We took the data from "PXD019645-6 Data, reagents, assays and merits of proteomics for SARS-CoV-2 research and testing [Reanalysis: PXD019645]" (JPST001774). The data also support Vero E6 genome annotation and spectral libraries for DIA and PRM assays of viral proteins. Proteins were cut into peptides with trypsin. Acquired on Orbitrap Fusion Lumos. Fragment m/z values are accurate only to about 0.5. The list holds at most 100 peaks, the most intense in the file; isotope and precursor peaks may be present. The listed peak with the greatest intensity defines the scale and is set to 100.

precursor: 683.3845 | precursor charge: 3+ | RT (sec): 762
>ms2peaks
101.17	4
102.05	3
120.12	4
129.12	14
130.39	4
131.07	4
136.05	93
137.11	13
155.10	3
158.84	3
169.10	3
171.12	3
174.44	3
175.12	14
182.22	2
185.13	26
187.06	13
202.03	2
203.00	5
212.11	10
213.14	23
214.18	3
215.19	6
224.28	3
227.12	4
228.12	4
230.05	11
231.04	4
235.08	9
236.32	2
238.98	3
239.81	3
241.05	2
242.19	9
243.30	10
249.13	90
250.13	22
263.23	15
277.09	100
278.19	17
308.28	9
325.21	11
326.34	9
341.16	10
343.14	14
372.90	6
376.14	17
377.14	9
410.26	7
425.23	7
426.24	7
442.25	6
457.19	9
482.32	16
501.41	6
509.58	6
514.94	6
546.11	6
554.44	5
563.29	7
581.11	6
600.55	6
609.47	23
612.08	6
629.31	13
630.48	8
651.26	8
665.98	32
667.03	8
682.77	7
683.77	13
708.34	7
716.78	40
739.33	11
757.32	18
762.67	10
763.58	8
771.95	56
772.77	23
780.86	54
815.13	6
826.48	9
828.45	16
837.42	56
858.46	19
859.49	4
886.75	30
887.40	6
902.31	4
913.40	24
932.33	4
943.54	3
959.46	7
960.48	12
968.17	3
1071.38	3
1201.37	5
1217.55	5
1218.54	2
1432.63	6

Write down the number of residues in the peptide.
The peptide is 17 residues long.

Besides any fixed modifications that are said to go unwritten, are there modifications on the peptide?
The answer is no.

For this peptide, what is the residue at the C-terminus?
Arginine (R).

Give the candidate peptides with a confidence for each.
LYVIQTLEETTKQNVLR (confidence 0.99)

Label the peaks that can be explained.
imm Y	136.05
y1	175.12
a2	249.13
b2	277.09
b3	376.14
y10^2	609.47
y5	629.31
y11^2	665.98
y12^2	716.78
y6-H2O	739.33
y6	757.32
y13^2	780.86
y14-NH3^2 or y14-H2O^2	828.45
y14^2	837.42
y7	858.46
y7 M+1	859.49
y15^2	886.75
y8	959.46
b8	960.48
y16^2	968.17
y10	1217.55
y10 M+1	1218.54

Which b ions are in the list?
b2, b3 and b8.

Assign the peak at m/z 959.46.
You are looking at y8 at m/z 959.46, which corresponds to the last 8 residues (TTKQNVLR), charge 1+.